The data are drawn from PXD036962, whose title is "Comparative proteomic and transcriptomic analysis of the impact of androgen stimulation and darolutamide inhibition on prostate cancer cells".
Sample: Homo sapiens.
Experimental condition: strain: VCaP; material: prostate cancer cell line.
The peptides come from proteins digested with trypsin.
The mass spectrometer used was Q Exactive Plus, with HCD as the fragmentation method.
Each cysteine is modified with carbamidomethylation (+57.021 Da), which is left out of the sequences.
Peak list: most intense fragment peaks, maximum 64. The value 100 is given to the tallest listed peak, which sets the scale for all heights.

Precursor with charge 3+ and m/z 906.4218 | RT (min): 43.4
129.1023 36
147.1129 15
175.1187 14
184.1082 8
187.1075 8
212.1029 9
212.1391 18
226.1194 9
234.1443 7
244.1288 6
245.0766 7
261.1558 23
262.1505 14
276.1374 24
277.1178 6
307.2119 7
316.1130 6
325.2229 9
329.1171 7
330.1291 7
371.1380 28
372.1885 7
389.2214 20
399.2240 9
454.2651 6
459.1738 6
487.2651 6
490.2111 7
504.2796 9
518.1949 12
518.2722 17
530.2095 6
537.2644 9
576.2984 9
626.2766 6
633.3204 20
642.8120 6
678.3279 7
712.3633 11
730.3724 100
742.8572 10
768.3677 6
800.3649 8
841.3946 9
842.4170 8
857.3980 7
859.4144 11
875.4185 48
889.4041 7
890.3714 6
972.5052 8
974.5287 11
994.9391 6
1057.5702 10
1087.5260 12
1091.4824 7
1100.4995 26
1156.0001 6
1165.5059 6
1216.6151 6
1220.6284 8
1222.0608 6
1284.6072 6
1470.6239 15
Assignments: y1-18 = 129.1023 | y1 = 147.1129 | b2-64 = 212.1391 | y2 = 234.1443 | b2 = 276.1374 | b3-64 = 325.2229 | b3 = 389.2214 | b4-64 = 454.2651 | y6 = 576.2984 | int PNLGED = 626.2766 | y7 = 633.3204 | y8-18 = 712.3633 | y8 = 730.3724 | y9 = 859.4144 | y10 = 972.5052 | y11 = 1087.5260 | y21-18^2+ = 1091.4824 | y21^2+ = 1100.4995
Best hit: M[Oxidation]KLEPNLGEDDEDKDLEPGPSGTSK, probability 0.99
Elemental formula: C112H181N29O47S; Precursor error: +1.9 ppm; Cleavages seen: 11 of 24; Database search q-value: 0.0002; Protein match: Symplekin (SYMPK, Q92797); Position in protein: 360-384; Species: Homo sapiens
Another precursor seems to contribute: DVDEAYM[Oxidation]NKVELESR (2+, m/z 907.42): y1 = 175.1187 | y2 = 262.1505 | b3 = 330.1291 | b4 = 459.1738 | y4 = 504.2796 | b5 = 530.2095 | y8 = 974.5287